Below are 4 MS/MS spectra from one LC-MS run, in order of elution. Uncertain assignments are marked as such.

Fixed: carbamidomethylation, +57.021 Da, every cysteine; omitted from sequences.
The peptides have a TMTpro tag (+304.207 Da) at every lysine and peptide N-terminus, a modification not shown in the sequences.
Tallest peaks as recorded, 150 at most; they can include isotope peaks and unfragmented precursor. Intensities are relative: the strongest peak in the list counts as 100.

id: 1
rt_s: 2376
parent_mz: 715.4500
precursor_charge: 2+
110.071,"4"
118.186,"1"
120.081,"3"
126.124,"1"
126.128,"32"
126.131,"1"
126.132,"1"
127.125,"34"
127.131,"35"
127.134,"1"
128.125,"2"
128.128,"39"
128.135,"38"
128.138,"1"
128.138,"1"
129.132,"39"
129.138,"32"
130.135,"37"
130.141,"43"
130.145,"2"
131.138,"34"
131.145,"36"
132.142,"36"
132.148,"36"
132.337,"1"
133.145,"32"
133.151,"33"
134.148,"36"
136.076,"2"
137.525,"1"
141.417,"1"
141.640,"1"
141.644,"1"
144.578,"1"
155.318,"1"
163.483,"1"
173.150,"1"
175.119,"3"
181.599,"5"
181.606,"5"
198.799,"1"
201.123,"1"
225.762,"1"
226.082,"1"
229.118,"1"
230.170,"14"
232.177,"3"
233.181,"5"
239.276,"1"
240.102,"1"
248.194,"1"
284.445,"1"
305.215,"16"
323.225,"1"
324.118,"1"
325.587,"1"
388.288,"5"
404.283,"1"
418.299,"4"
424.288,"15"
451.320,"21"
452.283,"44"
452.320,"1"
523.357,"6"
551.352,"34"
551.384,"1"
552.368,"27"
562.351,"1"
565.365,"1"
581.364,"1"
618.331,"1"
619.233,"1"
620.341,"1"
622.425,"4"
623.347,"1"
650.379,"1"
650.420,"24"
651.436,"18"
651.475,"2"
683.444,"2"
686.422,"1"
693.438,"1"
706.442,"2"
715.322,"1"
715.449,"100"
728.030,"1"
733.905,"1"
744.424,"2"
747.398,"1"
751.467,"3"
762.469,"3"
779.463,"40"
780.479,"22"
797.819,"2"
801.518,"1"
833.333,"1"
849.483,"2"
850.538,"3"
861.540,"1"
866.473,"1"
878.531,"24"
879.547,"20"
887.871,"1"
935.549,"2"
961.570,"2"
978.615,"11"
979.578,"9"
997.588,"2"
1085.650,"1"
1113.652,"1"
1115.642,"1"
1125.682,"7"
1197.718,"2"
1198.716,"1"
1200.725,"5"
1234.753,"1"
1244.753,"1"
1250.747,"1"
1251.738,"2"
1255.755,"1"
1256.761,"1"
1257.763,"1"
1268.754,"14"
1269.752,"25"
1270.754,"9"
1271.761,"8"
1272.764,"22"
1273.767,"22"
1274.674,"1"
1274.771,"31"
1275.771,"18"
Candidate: FVVEVTK (confident, 99%)
Matched intensity: 79%; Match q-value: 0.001; Order taken from the database: none
Explained peaks: 120.081 = Imm-F, 126.124 = reporter ion, 126.128 = reporter ion, 126.131 = reporter ion, 126.132 = reporter ion, 127.125 = reporter ion, 127.131 = reporter ion, 127.134 = reporter ion, 128.125 = reporter ion, 128.128 = reporter ion, 128.135 = reporter ion, 128.138 = reporter ion, 128.138 = reporter ion, 129.132 = reporter ion, 129.138 = reporter ion, 130.135 = reporter ion, 130.141 = reporter ion, 130.145 = reporter ion, 131.138 = reporter ion, 131.145 = reporter ion, 132.142 = reporter ion, 132.148 = reporter ion, 133.145 = reporter ion, 133.151 = reporter ion, 134.148 = reporter ion, 201.123 = VT internal, 229.118 = VE internal, 305.215 = intact tag, 424.288 = a1, 451.320 = y1, 452.283 = b1, 452.320 = y1 iso1, 523.357 = a2, 551.352 = b2, 552.368 = y2, 622.425 = a3, 650.420 = b3, 651.436 = y3, 706.442 = parent-H2O++, 715.449 = parent++, 751.467 = a4, 762.469 = y4-H2O, 779.463 = b4, 780.479 = y4, 850.538 = a5, 861.540 = y5-H2O, 878.531 = b5, 879.547 = y5, 961.570 = b6-H2O, 978.615 = y6, 979.578 = b6

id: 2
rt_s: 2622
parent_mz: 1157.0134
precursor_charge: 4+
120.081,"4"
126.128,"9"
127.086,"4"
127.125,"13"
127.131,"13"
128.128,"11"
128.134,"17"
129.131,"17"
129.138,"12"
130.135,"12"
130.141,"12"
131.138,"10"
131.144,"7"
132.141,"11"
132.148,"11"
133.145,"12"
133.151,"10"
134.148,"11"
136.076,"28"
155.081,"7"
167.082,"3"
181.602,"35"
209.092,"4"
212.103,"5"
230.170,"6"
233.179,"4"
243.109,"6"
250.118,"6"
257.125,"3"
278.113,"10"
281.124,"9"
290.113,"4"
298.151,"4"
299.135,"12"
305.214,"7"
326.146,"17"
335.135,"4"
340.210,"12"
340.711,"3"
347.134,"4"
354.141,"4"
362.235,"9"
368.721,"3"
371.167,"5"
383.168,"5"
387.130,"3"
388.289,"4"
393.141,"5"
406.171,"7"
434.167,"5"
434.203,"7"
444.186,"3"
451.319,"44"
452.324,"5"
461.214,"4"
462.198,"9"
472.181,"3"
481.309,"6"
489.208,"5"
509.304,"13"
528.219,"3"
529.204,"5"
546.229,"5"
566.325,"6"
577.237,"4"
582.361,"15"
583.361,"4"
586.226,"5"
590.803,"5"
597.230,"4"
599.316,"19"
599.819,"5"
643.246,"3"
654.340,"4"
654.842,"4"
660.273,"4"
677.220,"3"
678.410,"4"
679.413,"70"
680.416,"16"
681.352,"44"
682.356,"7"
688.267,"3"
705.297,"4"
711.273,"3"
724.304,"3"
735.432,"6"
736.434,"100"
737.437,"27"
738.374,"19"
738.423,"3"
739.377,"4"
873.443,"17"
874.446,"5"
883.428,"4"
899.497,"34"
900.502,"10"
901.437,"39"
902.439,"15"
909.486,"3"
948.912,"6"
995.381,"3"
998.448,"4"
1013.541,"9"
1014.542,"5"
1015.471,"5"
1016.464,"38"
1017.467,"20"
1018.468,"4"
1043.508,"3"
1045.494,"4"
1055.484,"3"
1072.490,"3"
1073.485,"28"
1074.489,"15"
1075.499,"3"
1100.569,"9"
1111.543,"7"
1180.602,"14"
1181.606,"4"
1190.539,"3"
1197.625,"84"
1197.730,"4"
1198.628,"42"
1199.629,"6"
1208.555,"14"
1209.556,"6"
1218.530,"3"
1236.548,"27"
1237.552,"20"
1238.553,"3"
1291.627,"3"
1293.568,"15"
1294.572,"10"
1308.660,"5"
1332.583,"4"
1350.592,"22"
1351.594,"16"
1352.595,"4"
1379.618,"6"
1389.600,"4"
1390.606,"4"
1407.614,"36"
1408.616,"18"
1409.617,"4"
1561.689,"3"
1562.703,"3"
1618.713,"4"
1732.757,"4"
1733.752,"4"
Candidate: GFGDGYN(deam)GYGGGPGGNYGSGSYNDFGNYNQQPSNYGPMK as its M+1 isotope (probable, 90%)
Matched intensity: 88%; Order taken from the database: P13-G14, Y17-Q31
Explained peaks: 120.081 = Imm-F, 126.128 = reporter ion, 127.086 = GP-CO internal, 127.125 = reporter ion, 127.131 = reporter ion, 128.128 = reporter ion, 128.134 = reporter ion, 129.131 = reporter ion, 129.138 = reporter ion, 130.135 = reporter ion, 130.141 = reporter ion, 131.138 = reporter ion, 131.144 = reporter ion, 132.141 = reporter ion, 132.148 = reporter ion, 133.145 = reporter ion, 133.151 = reporter ion, 134.148 = reporter ion, 136.076 = Imm-Y, 155.081 = GP internal, 212.103 = GGP internal, 243.109 = NQ internal, 250.118 = NY-CO internal, 257.125 = QQ internal, 278.113 = NY internal, 281.124 = PSN-H2O internal, 299.135 = PSN internal, 305.214 = intact tag, 326.146 = PGGN internal, 335.135 = GNY internal, 340.210 = y3++, 340.711 = y3++ iso1, 362.235 = b1, 368.721 = y4++, 371.167 = NQQ internal, 393.141 = YND internal, 406.171 = YNQ internal, 434.167 = NDFG internal, 451.319 = y1, 452.324 = y1 iso1, 462.198 = PSNY internal, 481.309 = a2, 489.208 = PGGNY internal, 509.304 = b2, 546.229 = PGGNYG internal, 566.325 = b3, 582.361 = y2, 583.361 = y2 iso1, 590.803 = y8-NH3++, 599.316 = y8++, 599.819 = y8++ iso1, 654.340 = y9-H2O++, 654.842 = y9-H2O++ iso1, 679.413 = y3, 680.416 = y3 iso1, 681.352 = b4, 682.356 = b4 iso1, 736.434 = y4, 737.437 = y4 iso1, 738.374 = b5, 739.377 = b5 iso1, 873.443 = a6, 874.446 = a6 iso1, 883.428 = b6-H2O, 899.497 = y5, 900.502 = y5 iso1, 901.437 = b6, 902.439 = b6 iso1, 998.448 = b7-H2O, 1013.541 = y6, 1014.542 = y6 iso1, 1016.464 = b7, 1017.467 = b7 iso1, 1018.468 = b7 iso2, 1045.494 = a8, 1055.484 = b8-H2O, 1073.485 = b8, 1074.489 = b8 iso1, 1075.499 = b8 iso2, 1100.569 = y7, 1180.602 = y8-NH3, 1181.606 = y8-NH3 iso1, 1197.625 = y8, 1198.628 = y8 iso1, 1199.629 = y8 iso2, 1208.555 = a9, 1209.556 = a9 iso1, 1218.530 = b9-H2O, 1236.548 = b9, 1237.552 = b9 iso1, 1238.553 = b9 iso2, 1293.568 = b10, 1294.572 = b10 iso1, 1308.660 = y9-NH3, 1332.583 = b11-H2O, 1350.592 = b11, 1351.594 = b11 iso1, 1352.595 = b11 iso2, 1379.618 = a12, 1389.600 = b12-H2O, 1390.606 = b12-H2O iso1, 1407.614 = b12, 1408.616 = b12 iso1, 1409.617 = b12 iso2, 1561.689 = b14, 1562.703 = b14 iso1, 1618.713 = b15, 1732.757 = b16, 1733.752 = b16 iso1

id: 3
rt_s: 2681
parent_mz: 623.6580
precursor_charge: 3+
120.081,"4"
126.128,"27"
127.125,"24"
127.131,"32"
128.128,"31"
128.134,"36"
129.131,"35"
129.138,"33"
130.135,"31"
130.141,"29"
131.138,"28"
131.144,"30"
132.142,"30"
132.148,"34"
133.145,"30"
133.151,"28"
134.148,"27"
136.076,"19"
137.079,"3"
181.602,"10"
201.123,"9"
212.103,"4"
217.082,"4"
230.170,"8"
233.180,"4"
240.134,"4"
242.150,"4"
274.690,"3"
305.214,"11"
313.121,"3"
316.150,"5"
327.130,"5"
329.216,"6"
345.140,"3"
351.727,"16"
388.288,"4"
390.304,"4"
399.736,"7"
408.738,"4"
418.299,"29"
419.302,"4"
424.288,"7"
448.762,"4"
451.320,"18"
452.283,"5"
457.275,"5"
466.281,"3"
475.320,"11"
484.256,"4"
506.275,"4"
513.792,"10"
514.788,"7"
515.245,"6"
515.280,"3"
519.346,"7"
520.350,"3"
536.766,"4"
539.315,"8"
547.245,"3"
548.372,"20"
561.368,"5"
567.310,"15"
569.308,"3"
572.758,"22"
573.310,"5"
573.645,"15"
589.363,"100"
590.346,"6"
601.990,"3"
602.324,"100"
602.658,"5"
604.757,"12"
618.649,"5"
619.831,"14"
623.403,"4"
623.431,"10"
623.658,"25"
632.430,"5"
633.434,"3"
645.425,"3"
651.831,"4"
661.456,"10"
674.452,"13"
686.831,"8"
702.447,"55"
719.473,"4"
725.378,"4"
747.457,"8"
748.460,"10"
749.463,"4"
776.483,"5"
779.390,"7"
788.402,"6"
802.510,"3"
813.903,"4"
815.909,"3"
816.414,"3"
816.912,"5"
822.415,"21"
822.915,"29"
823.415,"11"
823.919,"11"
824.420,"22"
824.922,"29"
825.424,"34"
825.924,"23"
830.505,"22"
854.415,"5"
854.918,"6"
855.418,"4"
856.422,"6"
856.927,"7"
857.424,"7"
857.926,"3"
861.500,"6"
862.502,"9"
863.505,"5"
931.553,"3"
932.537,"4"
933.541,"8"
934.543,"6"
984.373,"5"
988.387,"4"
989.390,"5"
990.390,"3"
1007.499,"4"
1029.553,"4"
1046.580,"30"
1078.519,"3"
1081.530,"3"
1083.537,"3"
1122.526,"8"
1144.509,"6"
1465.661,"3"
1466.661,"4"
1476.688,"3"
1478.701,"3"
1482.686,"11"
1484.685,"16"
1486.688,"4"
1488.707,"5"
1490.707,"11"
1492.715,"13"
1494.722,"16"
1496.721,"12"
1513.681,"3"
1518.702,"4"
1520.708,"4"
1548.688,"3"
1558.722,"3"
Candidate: FDM(ox)ELDDLPK with a sodium ion in place of a proton (+21.982 Da); the site is not settled (possible, 40%)
Explained peaks: 120.081 = Imm-F, 126.128 = reporter ion, 127.125 = reporter ion, 127.131 = reporter ion, 128.128 = reporter ion, 128.134 = reporter ion, 129.131 = reporter ion, 129.138 = reporter ion, 130.135 = reporter ion, 130.141 = reporter ion, 131.138 = reporter ion, 131.144 = reporter ion, 132.142 = reporter ion, 132.148 = reporter ion, 133.145 = reporter ion, 133.151 = reporter ion, 134.148 = reporter ion, 274.690 = y2++, 305.214 = intact tag, 424.288 = a1, 451.320 = y1, 452.283 = b1, 513.792 = y6++, 539.315 = a2, 548.372 = y2, 567.310 = b2, 569.308 = y7-H2O++, 602.324 = parent-CH4SO+++, 602.658 = parent-CH4SO+++ iso1, 619.831 = y8-CH4SO++, 623.658 = parent+++, 651.831 = y8++, 661.456 = y3, 776.483 = y4, 779.390 = b4-CH4SO, 1144.509 = b7-CH4SO

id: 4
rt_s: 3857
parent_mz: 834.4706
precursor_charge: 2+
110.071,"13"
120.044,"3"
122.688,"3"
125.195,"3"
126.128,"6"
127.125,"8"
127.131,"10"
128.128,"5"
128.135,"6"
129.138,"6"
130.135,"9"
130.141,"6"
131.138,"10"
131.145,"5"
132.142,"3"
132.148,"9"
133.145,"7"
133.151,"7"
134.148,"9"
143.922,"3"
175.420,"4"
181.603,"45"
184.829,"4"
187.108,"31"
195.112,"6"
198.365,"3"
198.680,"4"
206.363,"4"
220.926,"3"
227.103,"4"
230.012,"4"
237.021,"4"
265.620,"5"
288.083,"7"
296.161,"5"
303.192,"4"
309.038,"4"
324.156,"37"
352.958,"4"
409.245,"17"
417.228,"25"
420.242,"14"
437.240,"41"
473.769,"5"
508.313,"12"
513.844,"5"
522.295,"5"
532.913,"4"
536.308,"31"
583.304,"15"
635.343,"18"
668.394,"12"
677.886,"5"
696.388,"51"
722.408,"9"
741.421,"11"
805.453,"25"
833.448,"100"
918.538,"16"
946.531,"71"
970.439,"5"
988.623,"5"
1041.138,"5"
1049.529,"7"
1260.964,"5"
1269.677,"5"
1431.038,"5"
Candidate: DYLHLPPEIVPA (confident, 99%)
Matched intensity: 59%; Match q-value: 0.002; Order taken from the database: H4-L5, P7-E8, I9-V10, P11-A12
Explained peaks: 110.071 = Imm-H, 126.128 = reporter ion, 127.125 = reporter ion, 127.131 = reporter ion, 128.128 = reporter ion, 128.135 = reporter ion, 129.138 = reporter ion, 130.135 = reporter ion, 130.141 = reporter ion, 131.138 = reporter ion, 131.145 = reporter ion, 132.142 = reporter ion, 132.148 = reporter ion, 133.145 = reporter ion, 133.151 = reporter ion, 134.148 = reporter ion, 187.108 = y2, 195.112 = PP internal, 227.103 = PE internal, 324.156 = PPE internal, 420.242 = b1, 437.240 = LPPE internal, 522.295 = b6++, 536.308 = PPEIV internal, 583.304 = b2, 635.343 = b8++, 668.394 = a3, 696.388 = b3, 722.408 = y7, 741.421 = b10++, 918.538 = a5, 946.531 = b5, 1269.677 = b8

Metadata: Species: Mus musculus. Reduction, alkylation, SP3 cleanup, trypsin/Lys-C digestion, TMTpro-16plex labelling, pooling, basic pH reverse-phase fractionation (24 fractions, 12 analysed), stage-tip desalting, LC-MS/MS on Orbitrap Eclipse. Sample conditions: multiplex: pooled TMTpro-16plex channels of mixed experimental conditions. For digestion, trypsin was used. The measurements used Orbitrap Eclipse as the mass spectrometer and HCD for fragmentation.